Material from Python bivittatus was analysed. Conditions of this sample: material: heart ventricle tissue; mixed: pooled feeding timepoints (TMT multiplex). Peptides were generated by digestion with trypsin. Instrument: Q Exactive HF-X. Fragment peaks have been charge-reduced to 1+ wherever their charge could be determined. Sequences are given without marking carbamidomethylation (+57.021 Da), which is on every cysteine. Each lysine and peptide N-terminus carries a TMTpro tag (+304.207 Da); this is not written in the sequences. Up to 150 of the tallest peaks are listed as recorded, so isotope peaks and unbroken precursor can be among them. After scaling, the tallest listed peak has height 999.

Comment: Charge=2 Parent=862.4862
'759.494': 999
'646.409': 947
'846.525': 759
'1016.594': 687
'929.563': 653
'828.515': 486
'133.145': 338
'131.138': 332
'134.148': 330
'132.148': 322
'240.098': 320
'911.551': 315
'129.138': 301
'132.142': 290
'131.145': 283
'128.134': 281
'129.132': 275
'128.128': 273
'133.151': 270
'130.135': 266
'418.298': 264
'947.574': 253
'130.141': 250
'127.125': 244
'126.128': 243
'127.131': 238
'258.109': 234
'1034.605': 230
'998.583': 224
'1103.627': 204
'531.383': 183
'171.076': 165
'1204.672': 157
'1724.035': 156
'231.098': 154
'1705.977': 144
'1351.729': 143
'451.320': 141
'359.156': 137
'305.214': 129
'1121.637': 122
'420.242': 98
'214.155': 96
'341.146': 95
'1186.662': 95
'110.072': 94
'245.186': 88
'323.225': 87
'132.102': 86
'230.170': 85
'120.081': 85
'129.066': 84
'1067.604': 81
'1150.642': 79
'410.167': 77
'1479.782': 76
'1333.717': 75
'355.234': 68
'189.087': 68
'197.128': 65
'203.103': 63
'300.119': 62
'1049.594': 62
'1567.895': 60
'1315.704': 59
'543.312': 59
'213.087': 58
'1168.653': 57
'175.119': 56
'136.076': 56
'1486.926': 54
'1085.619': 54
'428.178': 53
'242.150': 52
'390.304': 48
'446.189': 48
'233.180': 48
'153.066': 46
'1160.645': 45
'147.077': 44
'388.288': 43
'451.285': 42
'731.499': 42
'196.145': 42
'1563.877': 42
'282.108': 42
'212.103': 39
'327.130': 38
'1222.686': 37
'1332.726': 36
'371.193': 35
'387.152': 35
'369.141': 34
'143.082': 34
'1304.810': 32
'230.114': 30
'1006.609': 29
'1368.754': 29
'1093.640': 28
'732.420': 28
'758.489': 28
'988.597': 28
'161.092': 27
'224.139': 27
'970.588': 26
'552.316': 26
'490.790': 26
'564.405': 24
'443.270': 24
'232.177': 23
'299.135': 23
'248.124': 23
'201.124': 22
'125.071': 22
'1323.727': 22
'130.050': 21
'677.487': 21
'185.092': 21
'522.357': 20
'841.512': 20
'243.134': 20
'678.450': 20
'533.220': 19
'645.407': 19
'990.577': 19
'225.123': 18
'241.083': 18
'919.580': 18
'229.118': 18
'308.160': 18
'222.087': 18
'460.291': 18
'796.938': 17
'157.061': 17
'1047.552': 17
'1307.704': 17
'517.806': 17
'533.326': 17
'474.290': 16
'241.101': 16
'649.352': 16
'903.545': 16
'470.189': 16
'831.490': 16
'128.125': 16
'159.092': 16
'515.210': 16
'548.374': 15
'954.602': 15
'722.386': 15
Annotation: 245.186 (y2 +IL), 418.298 (b1 +L), 531.383 (b2 +L), 646.409 (b3 +D), 759.494 (b4 +I), 846.525 (b5 +S), 947.574 (b6 +T), 1034.605 (b7 +S), 1121.637 (b8 +S), 1222.686 (b9 +T), 1351.729 (b10 +E), 1479.782 (b11 +Q), 355.234 (y3-18), 828.515 (b5-18), 929.563 (b6-18), 1016.594 (b7-18), 1103.627 (b8-18), 1204.672 (b9-18), 1333.717 (b10-18), 390.304 (a1), 731.499 (a4), 919.580 (a6), 1006.609 (a7), 1093.640 (a8), 1323.727 (a10), 161.092 (int. ST-28), 171.076 (int. ST-18), 189.087 (int. ST), 201.124 (int. IS), 203.103 (int. TE-28), 213.087 (int. TE-18), 214.155 (int. QI-28), 229.118 (int. LD), 230.114 (int. EQ-28), 231.098 (int. TE), 240.098 (int. EQ-18), 242.150 (int. QI), 258.109 (int. EQ), 341.146 (int. TEQ-18), 359.156 (int. TEQ), 371.193 (int. EQI), 446.189 (int. STEQ), 305.214 (tag ion), 126.128 (reporter), 127.125 (reporter), 127.131 (reporter), 128.125 (reporter), 128.128 (reporter), 128.134 (reporter), 129.132 (reporter), 129.138 (reporter), 130.135 (reporter), 130.141 (reporter), 131.138 (reporter), 131.145 (reporter), 132.142 (reporter), 132.148 (reporter), 133.145 (reporter), 133.151 (reporter), 134.148 (reporter), 241.101 (int. EQ-18 iso1)
Sequences that fit:
  LLDISTSSTEQIL, 99%
Modified residues: only the fixed ones; Precursor mass error: +0.2 ppm; Explained intensity: 76%; Bonds covered: 11 of 12; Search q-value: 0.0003; Protein's organism: Python bivittatus; Precursor neutral mass: 1722.958 Da